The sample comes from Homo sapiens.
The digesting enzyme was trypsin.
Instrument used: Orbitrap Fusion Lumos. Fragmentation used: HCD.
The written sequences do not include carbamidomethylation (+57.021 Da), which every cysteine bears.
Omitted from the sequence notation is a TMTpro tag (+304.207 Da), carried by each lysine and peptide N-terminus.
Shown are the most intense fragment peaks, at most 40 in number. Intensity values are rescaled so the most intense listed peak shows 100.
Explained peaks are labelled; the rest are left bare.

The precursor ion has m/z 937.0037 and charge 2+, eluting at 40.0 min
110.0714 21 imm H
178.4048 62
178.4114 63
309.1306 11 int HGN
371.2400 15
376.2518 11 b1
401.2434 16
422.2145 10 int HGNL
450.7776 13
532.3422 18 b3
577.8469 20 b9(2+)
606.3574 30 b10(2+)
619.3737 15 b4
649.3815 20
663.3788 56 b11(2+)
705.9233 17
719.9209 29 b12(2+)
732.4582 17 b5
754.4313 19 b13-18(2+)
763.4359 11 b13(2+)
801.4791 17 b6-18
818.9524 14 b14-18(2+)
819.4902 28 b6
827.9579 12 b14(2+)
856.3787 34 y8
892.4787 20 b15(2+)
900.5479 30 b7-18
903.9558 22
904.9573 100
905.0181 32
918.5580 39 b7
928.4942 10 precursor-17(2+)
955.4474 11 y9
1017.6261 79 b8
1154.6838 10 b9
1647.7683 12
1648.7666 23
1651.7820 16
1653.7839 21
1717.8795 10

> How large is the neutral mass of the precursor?
Computed: 1871.993 Da. Method: (m/z − 1.00728) × 2.

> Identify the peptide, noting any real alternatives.
AGVSISVVHGNLSEEA (near certain, 99%)

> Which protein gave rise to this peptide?
Oxygen-dependent coproporphyrinogen-III oxidase, mitochondrial (CPOX, P36551), residues 203 to 218.

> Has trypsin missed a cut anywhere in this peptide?
No missed cleavages.